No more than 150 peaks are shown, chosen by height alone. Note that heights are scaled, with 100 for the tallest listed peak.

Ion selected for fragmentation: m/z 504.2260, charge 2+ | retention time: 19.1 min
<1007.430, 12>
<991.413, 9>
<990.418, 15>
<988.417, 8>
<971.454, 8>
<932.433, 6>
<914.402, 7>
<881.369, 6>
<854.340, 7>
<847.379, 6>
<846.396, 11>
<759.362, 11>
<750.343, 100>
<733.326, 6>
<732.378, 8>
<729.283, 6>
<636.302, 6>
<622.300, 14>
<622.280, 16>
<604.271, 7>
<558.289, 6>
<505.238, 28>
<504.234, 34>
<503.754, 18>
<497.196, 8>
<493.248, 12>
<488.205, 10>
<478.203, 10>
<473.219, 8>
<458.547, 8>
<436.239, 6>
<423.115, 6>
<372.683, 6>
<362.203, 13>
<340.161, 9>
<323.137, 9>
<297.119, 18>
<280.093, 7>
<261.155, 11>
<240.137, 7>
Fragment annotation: y2 = 261.155, y3 = 362.203, y5 = 622.280, y7 = 750.343, y5-H2O = 604.271, b3-H2O = 297.119, b5-H2O = 497.196, b7-H2O = 729.283
Candidate: EQGAEMTKN
Probability: 99%
Calculated monoisotopic mass: 1006.4390 Da; Precursor error: -1.5 ppm; Share of listed intensity explained: 36%; Bond coverage: 4 of 8; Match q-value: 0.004; Source protein: Internal (Core) protein (A0A6M4B765); Location: 135-143; Termini: one end was not made by the enzyme; Residues whose order the peaks leave open: E1-Q2, G3-A4, E5-M6, K8-N9

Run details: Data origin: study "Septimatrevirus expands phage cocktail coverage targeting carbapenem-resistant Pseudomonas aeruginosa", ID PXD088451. Peptides were produced with trypsin as the protease. For these measurements the instrument was timsTOF HT.